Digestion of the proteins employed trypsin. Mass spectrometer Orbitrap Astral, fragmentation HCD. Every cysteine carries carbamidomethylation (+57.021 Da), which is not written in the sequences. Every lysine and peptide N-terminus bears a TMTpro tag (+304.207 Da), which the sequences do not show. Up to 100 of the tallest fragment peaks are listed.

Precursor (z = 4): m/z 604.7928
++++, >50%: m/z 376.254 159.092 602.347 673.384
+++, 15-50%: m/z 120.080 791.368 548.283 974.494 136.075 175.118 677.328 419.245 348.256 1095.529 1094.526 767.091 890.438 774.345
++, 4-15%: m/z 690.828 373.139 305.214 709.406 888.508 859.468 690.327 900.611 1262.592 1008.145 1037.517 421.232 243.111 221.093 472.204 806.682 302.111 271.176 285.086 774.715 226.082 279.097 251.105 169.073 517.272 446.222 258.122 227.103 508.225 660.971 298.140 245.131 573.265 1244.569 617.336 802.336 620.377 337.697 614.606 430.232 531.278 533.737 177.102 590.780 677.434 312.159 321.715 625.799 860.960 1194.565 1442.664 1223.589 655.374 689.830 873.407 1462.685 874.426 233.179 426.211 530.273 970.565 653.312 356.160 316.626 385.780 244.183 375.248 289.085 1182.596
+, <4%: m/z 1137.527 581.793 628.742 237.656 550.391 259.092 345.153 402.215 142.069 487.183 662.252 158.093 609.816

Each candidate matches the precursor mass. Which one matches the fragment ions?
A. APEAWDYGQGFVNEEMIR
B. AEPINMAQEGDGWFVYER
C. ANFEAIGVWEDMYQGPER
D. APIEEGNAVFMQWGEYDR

A
Match counts for b and y ions: 15 for A, 3 for B, 2 for C and 2 for D.

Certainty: confident, 99%
Explained peaks: 376.254: b1; 159.092: W immonium; 602.347: b3; 673.384: b4; 120.080: F immonium; 791.368: y6; 548.283: y4; 974.494: b6; 136.075: Y immonium; 175.118: y1; 677.328: y5; 419.245: y3; 348.256: a1; 1095.529: y9+i; 1094.526: y9; 890.438: y7; 774.345: y6-NH3; 305.214: whole tag; 859.468: b5; 1262.592: y11-NH3; 1037.517: y8; 243.111: internal-GQG; 221.093: internal-YG; 472.204: internal-VNEE; 302.111: internal-WD; 271.176: y2-NH3; 279.097: internal-DY; 258.122: internal-AW; 227.103: internal-PE; 298.140: internal-PEA; 245.131: internal-MI; 1194.565: b8; 1442.664: y12; 655.374: b4-H2O; 873.407: y7-NH3; 530.273: y4-H2O; 259.092: internal-EE; 402.215: y3-NH3; 158.093: y1-NH3